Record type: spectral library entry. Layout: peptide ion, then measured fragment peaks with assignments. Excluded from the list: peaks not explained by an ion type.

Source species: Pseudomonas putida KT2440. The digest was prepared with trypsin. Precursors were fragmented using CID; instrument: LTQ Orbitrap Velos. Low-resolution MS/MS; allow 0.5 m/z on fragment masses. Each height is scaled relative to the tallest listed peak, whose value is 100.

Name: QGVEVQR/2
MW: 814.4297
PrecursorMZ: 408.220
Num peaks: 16
167.99 63 b2-H2O
175.00 63 y1
267.27 8 b3-H2O
303.17 100 y2
315.68 10 y5²⁺
402.25 15 y3
495.25 13 b5-H2O
496.14 48 b5-NH3
497.21 14 b5-NH3 iso1
513.21 13 b5
531.20 61 y4
532.25 23 y4 iso1
623.19 16 b6-H2O
630.27 42 y5
631.29 13 y5 iso1
641.33 8 b6
Estimated confidence: confident

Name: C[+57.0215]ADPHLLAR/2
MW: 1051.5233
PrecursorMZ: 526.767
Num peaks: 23
204.13 8 a2
215.09 6 b2-NH3
232.10 10 b2
246.22 9 y2
305.43 18 y5²⁺
329.19 9 b3-H2O
347.21 35 b3
353.93 56 y6²⁺
359.31 21 y3
411.42 7 y7²⁺
472.34 34 y4
473.38 10 y4 iso1
581.22 16 b5
609.36 11 y5
610.47 6 y5 iso1
666.30 5 a6
694.34 9 b6
706.43 100 y6
707.43 36 y6 iso1
807.29 6 b7
821.44 22 y7
822.47 10 y7 iso1
878.35 6 b8
Estimated confidence: confident

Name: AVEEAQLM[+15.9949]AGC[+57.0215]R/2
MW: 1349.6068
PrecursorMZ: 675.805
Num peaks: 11
392.13 39 y3
463.18 65 y4
590.83 45 y10²⁺
610.14 100 y5
611.10 39 y5 iso1
640.24 60 y11²⁺
723.23 76 y6
724.36 31 y6 iso1
851.35 45 y7
888.32 34 b8
922.42 32 y8
Estimated confidence: confident

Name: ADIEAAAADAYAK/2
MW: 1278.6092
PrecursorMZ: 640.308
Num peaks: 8
500.34 26 b5
567.10 46 y5
571.21 46 b6
604.96 100 y12²⁺
709.32 72 y7
780.33 96 y8
851.48 33 y9
980.35 28 y10
Estimated confidence: confident